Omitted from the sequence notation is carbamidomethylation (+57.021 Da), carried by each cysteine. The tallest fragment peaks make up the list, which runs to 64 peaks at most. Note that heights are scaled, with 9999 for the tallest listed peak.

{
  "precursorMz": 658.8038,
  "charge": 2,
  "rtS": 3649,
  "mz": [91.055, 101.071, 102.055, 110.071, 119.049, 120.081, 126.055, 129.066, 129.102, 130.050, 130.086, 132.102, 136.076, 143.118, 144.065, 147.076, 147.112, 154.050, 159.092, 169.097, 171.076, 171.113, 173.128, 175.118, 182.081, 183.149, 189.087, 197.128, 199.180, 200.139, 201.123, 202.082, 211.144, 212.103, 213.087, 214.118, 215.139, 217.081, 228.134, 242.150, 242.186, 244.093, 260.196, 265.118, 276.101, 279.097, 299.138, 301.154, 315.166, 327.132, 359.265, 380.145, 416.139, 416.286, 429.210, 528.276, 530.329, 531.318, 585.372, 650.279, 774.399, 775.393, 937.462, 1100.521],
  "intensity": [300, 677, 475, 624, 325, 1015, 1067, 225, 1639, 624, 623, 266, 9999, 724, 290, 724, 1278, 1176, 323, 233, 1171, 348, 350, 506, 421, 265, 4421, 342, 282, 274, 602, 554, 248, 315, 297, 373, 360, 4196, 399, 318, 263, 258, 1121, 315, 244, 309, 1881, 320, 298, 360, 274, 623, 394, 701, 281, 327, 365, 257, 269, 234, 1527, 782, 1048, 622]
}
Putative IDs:
- SEYYDENGVLK: 99%
Modifications: none; Chemical formula: C58H85N13O22; Calculated mass: 1315.5932 Da; Explained intensity: 63%; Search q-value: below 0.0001; Protein match: Aminopeptidase (anpepb.1, A4FUN4); Protein positions: 195-205; Order taken from the database: S1-E2, D5-E6
Matched peaks: imm. E (102.055), y1-H2O (129.102), y1-NH3 (130.086), imm. Y (136.076), y1 (147.112), a2 (189.087), b2 (217.081), y2-H2O (242.186), internal-EN (244.093), y2 (260.196), internal-YD (279.097), internal-YY-CO (299.138), internal-YY (327.132), y3 (359.265), b3 (380.145), internal-DENG (416.139), y4 (416.286), y5 (530.329), y7 (774.399), y8 (937.462), y9 (1100.521)

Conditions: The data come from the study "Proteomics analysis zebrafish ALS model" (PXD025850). The sample originates from Danio rerio. Sample details: material: whole larvae; time: 6 days post fertilization. Digested with trypsin. The spectra were recorded on Q Exactive.